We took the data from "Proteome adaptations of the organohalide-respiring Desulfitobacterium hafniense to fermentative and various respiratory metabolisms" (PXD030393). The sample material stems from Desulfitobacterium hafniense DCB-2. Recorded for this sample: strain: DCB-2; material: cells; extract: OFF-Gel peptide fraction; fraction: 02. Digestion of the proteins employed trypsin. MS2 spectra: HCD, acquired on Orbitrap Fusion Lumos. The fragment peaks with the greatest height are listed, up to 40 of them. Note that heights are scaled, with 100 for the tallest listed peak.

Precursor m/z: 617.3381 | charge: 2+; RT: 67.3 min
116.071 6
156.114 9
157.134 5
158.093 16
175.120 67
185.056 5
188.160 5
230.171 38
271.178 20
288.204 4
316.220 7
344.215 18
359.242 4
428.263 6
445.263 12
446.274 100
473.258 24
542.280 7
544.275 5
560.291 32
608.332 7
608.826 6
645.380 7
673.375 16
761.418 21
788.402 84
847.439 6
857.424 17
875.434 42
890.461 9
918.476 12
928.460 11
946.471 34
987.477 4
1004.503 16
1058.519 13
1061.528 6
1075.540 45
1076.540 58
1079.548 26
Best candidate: [TMT6plex]-NESLDSALR
Chance of being right: 99%
Also possible: none
Chemical formula: C48[13C]4H89N14[15N]O19
Backbone bonds with an ion: 8 of 8
Protein match: Small ribosomal subunit protein bS21 (rpsU, B8FUM7)
Precursor neutral mass: 1232.662 Da
Annotation:
116.071 6 ?
156.114 9 ?
157.134 5 ?
158.093 16 y1-17
175.120 67 y1
185.056 5 ?
188.160 5 ?
230.171 38 cleaved tag
271.178 20 y2-17
288.204 4 y2
316.220 7 a1
344.215 18 b1
359.242 4 y3
428.263 6 y4-18
445.263 12 a2
446.274 100 y4
473.258 24 b2
542.280 7 b3-18
544.275 5 y5-17
560.291 32 b3
608.332 7 p-18^2
608.826 6 p-17^2
645.380 7 a4
673.375 16 b4
761.418 21 y7
788.402 84 b5
847.439 6 a6
857.424 17 b6-18
875.434 42 b6
890.461 9 y8
918.476 12 a7
928.460 11 b7-18
946.471 34 b7
987.477 4 ?
1004.503 16 ?
1058.519 13 ?
1061.528 6 ?
1075.540 45 ?
1076.540 58 ?
1079.548 26 ?